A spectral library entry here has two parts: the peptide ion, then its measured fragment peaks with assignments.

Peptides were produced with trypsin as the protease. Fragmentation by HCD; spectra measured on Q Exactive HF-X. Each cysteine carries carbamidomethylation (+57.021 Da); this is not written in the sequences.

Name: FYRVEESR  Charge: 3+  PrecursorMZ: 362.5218
101.073 5
102.057 11 imm(E)
103.055 5
110.073 46
120.083 100 imm(F)
129.068 7
129.104 13
130.088 9
131.120 16
136.078 19 imm(Y)
147.079 13
147.115 12
158.095 7 y1-NH3
167.084 7
175.074 5
175.121 18 y1
184.110 5
187.147 7
199.183 27
209.106 18
214.104 6
225.126 8
227.178 5
239.117 5
242.099 6
242.153 22
262.155 20 y2
281.147 5
283.147 5 a2
296.140 7
299.660 30
303.149 5
338.187 56
359.197 4
365.182 12
367.250 9
380.141 6
388.212 21 y6^2+
390.215 11
391.202 6 y3
410.696 7
411.197 12
419.699 5
420.206 31
420.703 42
429.211 6
446.715 4
453.217 5
460.739 8 y7-H2O^2+
461.252 44
468.236 5
468.737 5
469.744 95 y7^2+
485.754 19
486.257 23
499.238 5
501.216 4
579.333 13
598.314 39
600.293 7
619.315 7 y5
677.332 7
701.334 16
729.355 29
Confidence: 98%

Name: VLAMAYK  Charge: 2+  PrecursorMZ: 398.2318
102.057 3
113.072 2
120.083 29
127.089 2
129.104 17 y1-H2O
130.088 9 y1-NH3
131.083 8
132.082 2
136.077 8 imm(Y)
147.115 24 y1
157.136 3 LA-CO internal
159.079 6
159.094 4
170.062 7
173.131 3
175.092 4 AM-CO internal
185.130 3 LA internal
185.167 100 a2
191.120 19
203.087 13 AM internal
207.115 3 AY-CO internal
213.163 32 b2
217.617 2
219.116 6
233.168 3
235.110 2 AY internal
244.169 2
246.185 2
274.126 31 AMA internal
284.201 3 b3
292.170 5 y2-H2O
294.185 10
298.164 1
300.125 2
300.931 4
310.180 32 y2
316.172 5 LAM internal
318.135 1
344.187 1
353.696 2
381.218 25 y3
387.208 4 LAMA internal
389.183 2
392.170 2
407.272 3
409.196 8
437.191 4 AMAY internal
461.281 5
462.282 11
508.319 8
512.261 17 y4
517.286 2
574.363 3
575.366 11
576.369 17
583.298 98 y5
608.310 2
619.354 3
637.364 8
696.384 42 y6
706.384 2
723.446 2
724.398 12
734.377 1
Confidence: 99%

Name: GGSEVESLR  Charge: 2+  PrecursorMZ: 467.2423
102.057 14 imm(E)
110.073 11
115.052 8 b2
119.051 5
120.083 10
129.104 26
130.089 7
136.078 77
145.063 6 GS internal
147.115 11
156.079 6
171.079 9
171.152 36
174.089 5 a3
175.122 27 y1
183.115 6 SL-H2O internal
184.074 14 b3-H2O
187.116 5
189.090 16 SE-CO internal
193.100 14
199.074 19 SE-H2O internal
199.147 13
199.183 10
201.126 6 SL internal
202.085 16 b3
217.085 26 SE internal
221.094 6
227.110 10
235.123 11
249.126 6
256.096 6
256.168 6
276.170 8
285.123 10
288.207 6 y2
298.144 6
302.180 5 y5^2+
303.134 5 a4
313.118 26 b4-H2O
331.129 10 b4
373.224 45
375.240 43 y3
401.216 11 y7-H2O^2+
402.204 5
412.189 7 b5-H2O
416.212 8
429.726 8 y8-H2O^2+
449.232 8
458.240 7 precursor-H2O^2+
486.273 8 y4-H2O
488.247 11
504.285 99 y4
564.269 13
601.302 5
603.355 100 y5
642.297 8
657.398 10
668.399 5
706.313 7
714.386 18 y6-H2O
729.324 10
732.398 27 y6
734.377 28
819.428 9 y7
Confidence: 99%

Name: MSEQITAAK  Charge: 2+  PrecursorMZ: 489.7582
101.073 9 imm(Q)
102.057 11 imm(E)
104.055 100 imm(M)
110.073 8
112.088 10
120.082 10
129.068 7
129.104 40 y1-H2O
130.088 17 y1-NH3
136.077 28
146.065 22
147.115 29 y1
157.111 8
158.094 10
169.136 20
175.121 77
187.147 10
189.090 6
191.087 31 a2
199.183 7
200.142 21 y2-H2O
201.072 17 b2-H2O
204.137 13
207.115 10
217.085 8
217.140 15
218.154 10 y2
219.082 19 b2
240.101 9
246.094 16
246.159 22
273.122 8
289.192 13 y3
317.132 9
330.116 9 b3-H2O
345.144 8 SEQ internal
349.176 9
385.194 10
390.240 31 y4
460.240 7
478.223 7
480.761 22
481.253 55
503.326 21 y5
549.259 22
576.296 12
614.357 8 y6-NH3
618.368 8
622.298 7
631.391 17 y6
662.349 10
689.381 7
703.348 8
733.392 39
742.409 7
743.386 11
760.431 34 y7
787.380 8
804.410 39
822.422 18
829.456 8 y8-H2O
847.460 73 y8
864.425 8
919.475 7
Confidence: 99%

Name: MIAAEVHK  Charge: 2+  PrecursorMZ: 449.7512
101.073 3
102.056 2 imm(E)
104.055 22 imm(M)
110.073 13 imm(H)
115.088 2
120.082 3
129.104 21 y1-H2O
130.088 6 y1-NH3
136.078 17
143.120 9
147.115 9 y1
155.083 2
155.119 3
169.137 3
171.115 3
172.118 22
173.131 2
175.121 7
183.115 4
187.111 7
197.130 2
200.142 16
201.126 2
204.138 2
217.140 100 a2
228.137 2
235.122 2
237.137 3 VH internal
244.168 2
245.135 19 b2
266.164 7 y2-H2O
272.129 3 AAE internal
284.175 18 y2
289.164 2
300.945 11
308.164 3
316.173 3 b3
335.661 6
340.656 3
350.186 3
383.248 6 y3
397.196 2
402.250 3
418.579 4
431.202 3
432.199 2
457.295 3
473.313 2
480.263 5
508.260 11
512.290 4 y4
526.271 3
539.787 2
583.326 8 y5
636.357 4 y6-H2O
654.366 59 y6
669.314 7
670.318 17
680.302 3
684.423 3
729.320 7
767.455 10 y7
768.446 3
814.417 3
Confidence: 99%